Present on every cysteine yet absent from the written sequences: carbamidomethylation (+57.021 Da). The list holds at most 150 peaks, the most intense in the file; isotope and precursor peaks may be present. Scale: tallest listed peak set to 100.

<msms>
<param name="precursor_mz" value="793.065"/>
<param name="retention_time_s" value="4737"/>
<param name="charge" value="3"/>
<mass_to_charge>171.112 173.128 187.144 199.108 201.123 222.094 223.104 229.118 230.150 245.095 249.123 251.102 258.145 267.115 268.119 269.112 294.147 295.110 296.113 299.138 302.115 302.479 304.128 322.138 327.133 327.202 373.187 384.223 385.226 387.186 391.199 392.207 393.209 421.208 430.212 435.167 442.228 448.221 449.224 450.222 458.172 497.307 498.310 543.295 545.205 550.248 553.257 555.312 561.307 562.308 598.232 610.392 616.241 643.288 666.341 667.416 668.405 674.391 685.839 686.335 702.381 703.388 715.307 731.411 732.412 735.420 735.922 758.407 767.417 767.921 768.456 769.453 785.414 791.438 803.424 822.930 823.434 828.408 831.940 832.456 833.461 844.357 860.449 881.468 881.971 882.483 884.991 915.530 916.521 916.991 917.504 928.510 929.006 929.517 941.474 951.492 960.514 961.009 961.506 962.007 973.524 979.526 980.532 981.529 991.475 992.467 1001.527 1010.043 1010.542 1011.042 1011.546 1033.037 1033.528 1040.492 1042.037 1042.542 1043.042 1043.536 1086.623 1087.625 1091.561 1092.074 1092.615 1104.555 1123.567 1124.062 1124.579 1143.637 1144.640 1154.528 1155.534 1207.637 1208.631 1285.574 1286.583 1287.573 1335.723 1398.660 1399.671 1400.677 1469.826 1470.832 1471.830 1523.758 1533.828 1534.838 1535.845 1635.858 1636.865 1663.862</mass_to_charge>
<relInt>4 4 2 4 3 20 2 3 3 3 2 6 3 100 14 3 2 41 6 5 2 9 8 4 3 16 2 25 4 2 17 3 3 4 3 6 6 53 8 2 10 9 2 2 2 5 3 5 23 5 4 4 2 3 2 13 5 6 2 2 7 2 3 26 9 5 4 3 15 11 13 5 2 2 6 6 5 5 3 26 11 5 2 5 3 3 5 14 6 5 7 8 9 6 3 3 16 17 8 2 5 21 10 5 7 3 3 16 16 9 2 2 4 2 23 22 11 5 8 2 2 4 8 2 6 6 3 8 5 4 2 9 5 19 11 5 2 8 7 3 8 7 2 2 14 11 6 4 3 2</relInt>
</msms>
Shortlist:
1. MYYSAVEPTKDIFTGLIGPM[Oxidation]K (0.99)
Mods: oxidation on M20; Formula: C109H169N23O32S2; Share of listed intensity explained: 84%; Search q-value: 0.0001; Protein's organism: Homo sapiens
Explained peaks:
internal AV: 171.11
internal PT: 199.11
internal VE-CO: 201.12
internal VE: 229.12
y2-CH4SO: 230.15
internal PM[Oxidation]: 245.10
internal FT: 249.12
internal YS: 251.10
internal SAV: 258.15
a2: 267.12
a2 iso1: 268.12
y2: 294.15
b2: 295.11
b2 iso1: 296.11
internal YY-CO: 299.14
internal GPM[Oxidation]: 302.12
internal YSA-H2O: 304.13
internal YSA: 322.14
internal YY: 327.13
y3-CH4SO: 327.20
y3-H2O: 373.19
y4-CH4SO: 384.22
y4-CH4SO iso1: 385.23
internal SAVE: 387.19
y3: 391.20
internal YSAV: 421.21
y4-H2O: 430.21
internal PTKD: 442.23
y4: 448.22
y4 iso1: 449.22
b3: 458.17
y5-CH4SO: 497.31
y5-CH4SO iso1: 498.31
b4: 545.21
internal PTKDI: 555.31
y5: 561.31
y5 iso1: 562.31
b5-H2O: 598.23
y6-CH4SO: 610.39
b5: 616.24
b11++: 643.29
y6: 674.39
internal PTKDIF: 702.38
internal PTKDIF iso1: 703.39
b6: 715.31
y7: 731.41
y7 iso1: 732.41
y14-CH4SO++: 735.42
y14-CH4SO++ iso1: 735.92
y14-H2O++: 758.41
y14++: 767.42
y14++ iso1: 767.92
y8-CH4SO: 768.46
y8-CH4SO iso1: 769.45
y15-H2O++: 822.93
y15-H2O++ iso1: 823.43
y15++: 831.94
y8: 832.46
y8 iso1: 833.46
b7: 844.36
y16++: 881.47
y16++ iso1: 881.97
y17-CH4SO++: 884.99
y9-CH4SO: 915.53
y17++: 916.99
y18-CH4SO++: 928.51
y18-CH4SO++ iso1: 929.01
y18-H2O++: 951.49
y18++: 960.51
y18++ iso1: 961.01
y18++ iso2: 961.51
y18++ iso3: 962.01
y9: 979.53
y9 iso1: 980.53
y9 iso2: 981.53
y19-CH4SO++: 1010.04
y19-CH4SO++ iso1: 1010.54
y19-CH4SO++ iso2: 1011.04
y19-CH4SO++ iso3: 1011.55
y19-H2O++: 1033.04
b19-H2O++: 1033.53
y19++: 1042.04
y19++ iso1: 1042.54
y19++ iso2: 1043.04
y19++ iso3: 1043.54
y10: 1092.62
y20++: 1123.57
y20++ iso1: 1124.06
y11-CH4SO: 1143.64
y11-CH4SO iso1: 1144.64
y11: 1207.64
y11 iso1: 1208.63
b11: 1285.57
b11 iso1: 1286.58
y12: 1335.72
b12: 1398.66
b12 iso1: 1399.67
b12 iso2: 1400.68
y14-CH4SO: 1469.83
y14-CH4SO iso1: 1470.83
y14-CH4SO iso2: 1471.83
y14: 1533.83
y14 iso1: 1534.84
y14 iso2: 1535.85

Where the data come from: Taxon: Homo sapiens. Sample details: material: depleted plasma; time: baseline; treatment: none (pre-treatment); clinical group: axial spondyloarthritis, non-responder. The digest was prepared with trypsin. Spectra from Q Exactive HF.